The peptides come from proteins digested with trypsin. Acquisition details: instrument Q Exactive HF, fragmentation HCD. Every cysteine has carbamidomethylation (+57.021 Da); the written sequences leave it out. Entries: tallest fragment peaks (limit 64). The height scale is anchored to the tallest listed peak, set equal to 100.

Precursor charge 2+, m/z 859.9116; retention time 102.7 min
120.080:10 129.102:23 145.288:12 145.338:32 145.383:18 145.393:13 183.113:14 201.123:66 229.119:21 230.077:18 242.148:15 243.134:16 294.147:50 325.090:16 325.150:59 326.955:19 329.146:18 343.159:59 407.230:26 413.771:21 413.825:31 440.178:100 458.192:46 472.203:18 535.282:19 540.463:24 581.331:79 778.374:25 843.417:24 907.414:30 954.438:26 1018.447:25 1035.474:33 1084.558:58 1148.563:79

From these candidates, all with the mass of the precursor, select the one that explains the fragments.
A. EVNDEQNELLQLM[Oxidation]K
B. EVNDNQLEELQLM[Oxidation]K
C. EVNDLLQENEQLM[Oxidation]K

C
For the b and y ions, the match counts are 6 for A, 6 for B and 10 for C.

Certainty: 0.90
Interpreted peaks: 129.102 = y1-18, 201.123 = a2, 229.119 = b2, 230.077 = int(ND), 242.148 = int(LQ), 294.147 = y2, 325.150 = b3-18, 329.146 = int(VND), 343.159 = b3, 407.230 = y3, 440.178 = b4-18, 458.192 = b4, 535.282 = y4, 778.374 = y6, 843.417 = y7-64, 907.414 = y7, 1018.447 = y8-17, 1035.474 = y8, 1084.558 = y9-64, 1148.563 = y9